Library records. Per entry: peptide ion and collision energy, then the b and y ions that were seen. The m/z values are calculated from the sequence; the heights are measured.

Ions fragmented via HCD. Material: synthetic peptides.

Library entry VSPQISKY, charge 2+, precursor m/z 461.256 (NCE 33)
182.081 (rel. int. 30) y1
187.108 (rel. int. 22) b2
310.176 (rel. int. 17) y2
368.205 (rel. int. 100) y6²⁺
397.208 (rel. int. 19) y3
411.721 (rel. int. 4) y7²⁺
412.219 (rel. int. 3) b4
510.292 (rel. int. 24) y4
638.351 (rel. int. 14) y5
735.404 (rel. int. 32) y6
822.436 (rel. int. 6) y7

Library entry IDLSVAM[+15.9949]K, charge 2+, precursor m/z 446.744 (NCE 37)
147.113 (rel. int. 33) y1
229.118 (rel. int. 100) b2
294.148 (rel. int. 79) y2
342.202 (rel. int. 1) b3
365.185 (rel. int. 88) y3
464.254 (rel. int. 25) y4
551.286 (rel. int. 50) y5
664.370 (rel. int. 22) y6
779.397 (rel. int. 20) y7

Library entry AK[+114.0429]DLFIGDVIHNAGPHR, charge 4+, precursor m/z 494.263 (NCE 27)
175.119 (rel. int. 3) y1
314.182 (rel. int. 1) b2
391.535 (rel. int. 4) y11³⁺
394.699 (rel. int. 14) y7²⁺
409.231 (rel. int. 3) y3
451.241 (rel. int. 10) y8²⁺
466.252 (rel. int. 4) y4
500.775 (rel. int. 8) y9²⁺
537.289 (rel. int. 5) y5
542.293 (rel. int. 13) b4
558.289 (rel. int. 12) y10²⁺
586.800 (rel. int. 100) y11²⁺
643.342 (rel. int. 29) y12²⁺
651.332 (rel. int. 12) y6
689.362 (rel. int. 44) b5
716.876 (rel. int. 6) y13²⁺
788.391 (rel. int. 13) y7
802.446 (rel. int. 1) b6
901.475 (rel. int. 3) y8
974.494 (rel. int. 1) b8

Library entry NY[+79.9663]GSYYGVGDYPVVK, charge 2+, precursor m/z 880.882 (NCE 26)
147.113 (rel. int. 12) y1
246.181 (rel. int. 12) y2
345.250 (rel. int. 1) y3
358.080 (rel. int. 54) b2
415.101 (rel. int. 19) b3
442.302 (rel. int. 43) y4
502.133 (rel. int. 28) b4
605.366 (rel. int. 35) y5
630.319 (rel. int. 1) y11²⁺
665.197 (rel. int. 16) b5
720.393 (rel. int. 8) y6
777.414 (rel. int. 83) y7
823.861 (rel. int. 1) y14²⁺
828.260 (rel. int. 14) b6
876.483 (rel. int. 18) y8
885.281 (rel. int. 5) b7
933.504 (rel. int. 100) y9
984.350 (rel. int. 12) b8
1096.567 (rel. int. 65) y10
1156.398 (rel. int. 8) b10
1259.631 (rel. int. 31) y11
1319.462 (rel. int. 7) b11
1346.663 (rel. int. 13) y12
1403.684 (rel. int. 39) y13
1614.651 (rel. int. 1) b14

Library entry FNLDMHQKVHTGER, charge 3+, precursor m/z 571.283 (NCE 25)
175.119 (rel. int. 7) y1
262.119 (rel. int. 49) b2
300.148 (rel. int. 10) y5²⁺
349.683 (rel. int. 4) y6²⁺
361.183 (rel. int. 4) y3
375.203 (rel. int. 5) b3
413.730 (rel. int. 4) y7²⁺
462.231 (rel. int. 13) y4
477.759 (rel. int. 7) y8²⁺
490.230 (rel. int. 6) b4
507.745 (rel. int. 4) b8²⁺
546.289 (rel. int. 22) y9²⁺
557.279 (rel. int. 10) b9²⁺
599.290 (rel. int. 19) y5
611.809 (rel. int. 36) y10²⁺
621.270 (rel. int. 1) b5
625.809 (rel. int. 10) b10²⁺
669.323 (rel. int. 66) y11²⁺
676.332 (rel. int. 3) b11²⁺
698.358 (rel. int. 7) y6
725.865 (rel. int. 100) y12²⁺
758.329 (rel. int. 4) b6
769.364 (rel. int. 3) b13²⁺
782.886 (rel. int. 39) y13²⁺
826.453 (rel. int. 4) y7
886.388 (rel. int. 2) b7
954.512 (rel. int. 3) y8
1014.483 (rel. int. 2) b8
1113.551 (rel. int. 2) b9

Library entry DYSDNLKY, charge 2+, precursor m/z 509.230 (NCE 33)
182.081 (rel. int. 42) y1
279.098 (rel. int. 29) b2
310.176 (rel. int. 62) y2
366.130 (rel. int. 4) b3
423.260 (rel. int. 8) y3
537.303 (rel. int. 17) y4
652.330 (rel. int. 17) y5
739.362 (rel. int. 100) y6

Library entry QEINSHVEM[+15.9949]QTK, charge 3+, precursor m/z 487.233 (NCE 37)
147.113 (rel. int. 72) y1
248.160 (rel. int. 88) y2
258.108 (rel. int. 16) b2
355.167 (rel. int. 3) b6²⁺
371.193 (rel. int. 3) b3
376.219 (rel. int. 24) y3
404.701 (rel. int. 2) b7²⁺
444.716 (rel. int. 100) y7²⁺
469.222 (rel. int. 5) b8²⁺
485.235 (rel. int. 3) b4
488.232 (rel. int. 53) y8²⁺
523.254 (rel. int. 38) y4
542.740 (rel. int. 9) b9²⁺
545.253 (rel. int. 62) y9²⁺
601.795 (rel. int. 16) y10²⁺
652.297 (rel. int. 72) y5
666.317 (rel. int. 3) y11²⁺
751.365 (rel. int. 78) y6
888.424 (rel. int. 14) y7
975.456 (rel. int. 9) y8
1089.499 (rel. int. 3) y9

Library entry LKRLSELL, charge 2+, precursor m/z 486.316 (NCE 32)
132.102 (rel. int. 33) y1
242.186 (rel. int. 6) b2
245.186 (rel. int. 14) y2
299.705 (rel. int. 2) b5²⁺
364.227 (rel. int. 19) b6²⁺
420.769 (rel. int. 42) b7²⁺
429.774 (rel. int. 7) y7²⁺
511.371 (rel. int. 6) b4
598.404 (rel. int. 7) b5
727.446 (rel. int. 100) b6
730.446 (rel. int. 13) y6
840.530 (rel. int. 40) b7
858.541 (rel. int. 11) y7

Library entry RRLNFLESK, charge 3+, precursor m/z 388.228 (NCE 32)
147.113 (rel. int. 23) y1
157.108 (rel. int. 5) b2²⁺
234.145 (rel. int. 35) y2
270.672 (rel. int. 14) b4²⁺
344.206 (rel. int. 41) b5²⁺
363.187 (rel. int. 3) y3
400.748 (rel. int. 53) b6²⁺
465.269 (rel. int. 100) b7²⁺
476.271 (rel. int. 4) y4
508.785 (rel. int. 14) b8²⁺
687.405 (rel. int. 7) b5
800.489 (rel. int. 4) b6
929.532 (rel. int. 3) b7

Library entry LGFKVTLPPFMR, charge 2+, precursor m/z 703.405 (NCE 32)
171.113 (rel. int. 2) b2
175.119 (rel. int. 9) y1
318.181 (rel. int. 6) b3
446.276 (rel. int. 13) b4
544.818 (rel. int. 11) y9²⁺
545.345 (rel. int. 28) b5
550.281 (rel. int. 5) y4
646.392 (rel. int. 9) b6
646.863 (rel. int. 3) y11²⁺
647.333 (rel. int. 96) y5
759.476 (rel. int. 15) b7
760.417 (rel. int. 20) y6
861.465 (rel. int. 100) y7
960.534 (rel. int. 72) y8
1088.629 (rel. int. 8) y9

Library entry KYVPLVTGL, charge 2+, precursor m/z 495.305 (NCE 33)
132.102 (rel. int. 67) y1
189.123 (rel. int. 100) y2
290.171 (rel. int. 53) y3
292.166 (rel. int. 8) b2
389.239 (rel. int. 6) y4
391.234 (rel. int. 65) b3
488.287 (rel. int. 13) b4
599.376 (rel. int. 24) y6
601.371 (rel. int. 91) b5
700.439 (rel. int. 67) b6
801.487 (rel. int. 23) b7
858.508 (rel. int. 15) b8

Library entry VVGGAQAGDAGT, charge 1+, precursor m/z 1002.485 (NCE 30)
199.144 (rel. int. 27) b2
256.166 (rel. int. 12) b3
313.187 (rel. int. 26) b4
384.224 (rel. int. 55) b5
491.210 (rel. int. 45) y6
512.283 (rel. int. 92) b6
583.320 (rel. int. 100) b7
619.268 (rel. int. 49) y7
640.341 (rel. int. 26) b8
690.305 (rel. int. 22) y8
755.368 (rel. int. 81) b9
804.348 (rel. int. 52) y10
826.405 (rel. int. 58) b10
883.427 (rel. int. 16) b11

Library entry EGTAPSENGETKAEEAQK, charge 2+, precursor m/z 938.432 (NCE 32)
147.113 (rel. int. 10) y1
275.171 (rel. int. 10) y2
288.119 (rel. int. 29) b3
346.208 (rel. int. 14) y3
359.156 (rel. int. 8) b4
475.251 (rel. int. 9) y4
604.294 (rel. int. 12) y5
667.315 (rel. int. 7) y12²⁺
675.331 (rel. int. 15) y6
759.358 (rel. int. 100) y14²⁺
794.876 (rel. int. 21) y15²⁺
803.426 (rel. int. 13) y7
873.911 (rel. int. 7) y17²⁺
904.473 (rel. int. 15) y8
1073.438 (rel. int. 6) b11
1090.537 (rel. int. 15) y10
1204.580 (rel. int. 19) y11
1420.655 (rel. int. 14) y13
1517.708 (rel. int. 59) y14